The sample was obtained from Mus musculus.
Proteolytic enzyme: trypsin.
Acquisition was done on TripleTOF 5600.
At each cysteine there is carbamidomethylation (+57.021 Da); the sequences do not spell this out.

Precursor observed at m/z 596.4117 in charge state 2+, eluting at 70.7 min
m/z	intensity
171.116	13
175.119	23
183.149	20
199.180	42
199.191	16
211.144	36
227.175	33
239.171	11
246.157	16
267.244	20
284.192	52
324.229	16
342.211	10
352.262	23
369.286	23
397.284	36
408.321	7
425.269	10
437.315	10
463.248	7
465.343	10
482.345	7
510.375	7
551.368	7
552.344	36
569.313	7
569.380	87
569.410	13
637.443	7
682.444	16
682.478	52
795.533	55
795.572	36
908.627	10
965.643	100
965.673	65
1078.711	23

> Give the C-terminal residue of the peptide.
R, arginine.

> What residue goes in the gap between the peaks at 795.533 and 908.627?
A difference of 113.094 is observed; it matches leucine or isoleucine (L/I), residue mass 113.084.

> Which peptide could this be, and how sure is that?
LLGLLLPLLAR (confident, 99%)

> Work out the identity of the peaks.
y1: 175.119
internal-LP-CO: 183.149
a2: 199.180
internal-LP: 211.144
b2: 227.175
y2: 246.157
b3: 284.192
internal-LLP: 324.229
y3-NH3: 342.211
a4: 369.286
b4: 397.284
internal-LLLP: 437.315
b5: 510.375
y5-NH3: 552.344
y5: 569.380
y7: 795.533
y8: 908.627
y9: 965.643